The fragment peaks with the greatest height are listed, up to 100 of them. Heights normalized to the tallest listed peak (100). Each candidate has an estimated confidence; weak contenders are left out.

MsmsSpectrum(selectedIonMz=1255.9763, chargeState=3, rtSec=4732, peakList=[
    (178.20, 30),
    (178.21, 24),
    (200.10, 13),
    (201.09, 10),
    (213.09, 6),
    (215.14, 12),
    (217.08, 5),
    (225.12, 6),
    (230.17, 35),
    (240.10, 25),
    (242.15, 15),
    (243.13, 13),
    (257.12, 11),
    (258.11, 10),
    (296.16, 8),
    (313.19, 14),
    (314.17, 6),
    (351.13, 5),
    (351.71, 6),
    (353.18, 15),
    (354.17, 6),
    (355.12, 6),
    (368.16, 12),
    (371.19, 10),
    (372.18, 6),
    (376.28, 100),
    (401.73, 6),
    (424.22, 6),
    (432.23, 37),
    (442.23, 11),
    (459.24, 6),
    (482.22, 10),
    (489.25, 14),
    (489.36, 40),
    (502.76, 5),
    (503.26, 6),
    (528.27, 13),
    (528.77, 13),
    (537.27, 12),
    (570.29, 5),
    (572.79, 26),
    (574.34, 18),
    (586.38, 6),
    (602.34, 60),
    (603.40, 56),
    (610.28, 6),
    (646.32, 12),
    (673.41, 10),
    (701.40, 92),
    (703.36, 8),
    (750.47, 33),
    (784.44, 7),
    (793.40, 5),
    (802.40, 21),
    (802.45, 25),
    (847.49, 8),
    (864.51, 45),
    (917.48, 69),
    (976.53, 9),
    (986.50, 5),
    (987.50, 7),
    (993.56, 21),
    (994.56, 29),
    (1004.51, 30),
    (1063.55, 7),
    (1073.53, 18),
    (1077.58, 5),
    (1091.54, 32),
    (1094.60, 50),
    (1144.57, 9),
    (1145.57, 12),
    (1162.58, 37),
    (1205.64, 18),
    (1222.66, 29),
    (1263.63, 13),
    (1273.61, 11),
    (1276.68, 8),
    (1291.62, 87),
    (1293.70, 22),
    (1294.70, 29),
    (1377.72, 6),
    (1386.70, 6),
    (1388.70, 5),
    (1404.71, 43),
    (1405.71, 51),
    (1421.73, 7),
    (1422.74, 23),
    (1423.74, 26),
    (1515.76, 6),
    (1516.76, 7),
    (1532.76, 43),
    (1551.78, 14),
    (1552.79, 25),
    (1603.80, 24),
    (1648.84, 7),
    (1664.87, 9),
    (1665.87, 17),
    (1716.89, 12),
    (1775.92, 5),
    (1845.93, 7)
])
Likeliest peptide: [+229.1629]-SDGLVTDSSAELQALEQQLEEAQTENFNIK[+229.1629]
Posterior probability: 99%
Chemical formula: C155[13C]8H263N39[15N]2O60
Monoisotopic mass: 3764.8998 Da
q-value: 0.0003
Organism: Mus musculus
Precursor neutral mass: 3764.907 Da
Order not shown by the fragments: S1-D2
Explained peaks: y1 376.28, y2 489.36, y3 603.40, y4 750.47, y5 864.51, y6 993.56, y7 1094.60, y8 1222.66, y9 1293.70, y10 1422.74, y11 1551.78, y12 1664.87, b2 432.23, b3 489.25, b4 602.34, b5 701.40, b6 802.45, b7 917.48, b8 1004.51, b9 1091.54, b10 1162.58, b11 1291.62, b12 1404.71, b13 1532.76, b14 1603.80, b15 1716.89, b16 1845.93, y3-NH3 586.38, y5-NH3 847.49, y6-NH3 976.53, y7-NH3 1077.58, y8-NH3 1205.64, y9-NH3 1276.68, y10-NH3 1405.71, y10-NH3^2 703.36, y13-NH3 1775.92, b6-H2O 784.44, b8-H2O 986.50, b9-H2O 1073.53, b10-H2O 1144.57, b11-H2O 1273.61, b12-H2O 1386.70, a4 574.34, a5 673.41, a9 1063.55, a11 1263.63, internal QA 200.10, internal AE 201.09, internal EL-CO 215.14, internal TD 217.08, internal EL-H2O 225.12, internal EQ-H2O 240.10, internal LQ 242.15, internal EL 243.13, internal QQ 257.12, internal EQ 258.11, internal AEL-H2O 296.16, internal LQA 313.19, internal AEL 314.17, internal ELQ-H2O 353.18, internal LEE-H2O 354.17, internal ELQ 371.19, internal LEE 372.18, internal AELQ 442.23, intact tag 230.17, b8-H2O 13C 987.50, b10-H2O 13C 1145.57, y9 13C 1294.70, y10 13C 1423.74, y11 13C 1552.79, y12 13C 1665.87

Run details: The sample under study is from Mus musculus. The sample: run type: fraction series; material: liver; genotype: Hlcs floxed; time: 24 h fasted; tmt mix: eGFP-injected control and iCre-injected Hlcs liver knockout; fraction: 16. Proteins were cut into peptides with trypsin. The peptide ions were fragmented by HCD; the mass spectrometer was Orbitrap Fusion Lumos.